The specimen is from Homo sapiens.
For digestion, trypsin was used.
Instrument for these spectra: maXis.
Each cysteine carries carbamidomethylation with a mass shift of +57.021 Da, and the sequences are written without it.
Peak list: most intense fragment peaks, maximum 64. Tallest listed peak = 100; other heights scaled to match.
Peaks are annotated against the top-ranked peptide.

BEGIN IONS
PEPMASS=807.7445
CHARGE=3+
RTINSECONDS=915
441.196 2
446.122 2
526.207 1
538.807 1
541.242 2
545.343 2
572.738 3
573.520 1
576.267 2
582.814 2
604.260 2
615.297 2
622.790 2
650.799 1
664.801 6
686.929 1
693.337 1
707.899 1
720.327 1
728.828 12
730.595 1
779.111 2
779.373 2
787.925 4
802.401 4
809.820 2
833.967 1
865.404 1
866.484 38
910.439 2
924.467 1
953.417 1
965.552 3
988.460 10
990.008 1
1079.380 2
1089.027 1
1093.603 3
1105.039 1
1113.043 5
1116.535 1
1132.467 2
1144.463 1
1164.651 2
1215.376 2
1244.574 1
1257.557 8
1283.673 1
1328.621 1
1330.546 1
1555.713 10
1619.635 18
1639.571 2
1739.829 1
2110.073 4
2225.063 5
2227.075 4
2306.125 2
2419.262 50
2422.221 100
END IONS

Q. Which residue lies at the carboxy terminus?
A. The residue is arginine (R).

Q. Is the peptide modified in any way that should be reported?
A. No, none to report.

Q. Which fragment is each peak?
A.
y5 545.34
y8 866.48
y9 965.55
y10 1093.60
y11 1164.65
y13²⁺ 707.90
y14²⁺ 787.93
y18 2110.07
y19 2225.06
y19²⁺ 1113.04
b4 441.20
b5 604.26
b9 1144.46
b9²⁺ 572.74
b10 1257.56
b11²⁺ 664.80
b12²⁺ 728.83
b13 1555.71
b15 1739.83
y20-H2O 2306.13
b12-NH3²⁺ 720.33
a5 576.27
int DCHL 526.21

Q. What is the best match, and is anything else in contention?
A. PVDEYKDCHLAQVPSHTVVAR
Match probability: 0.90

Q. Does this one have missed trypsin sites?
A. 1 skipped, after K6.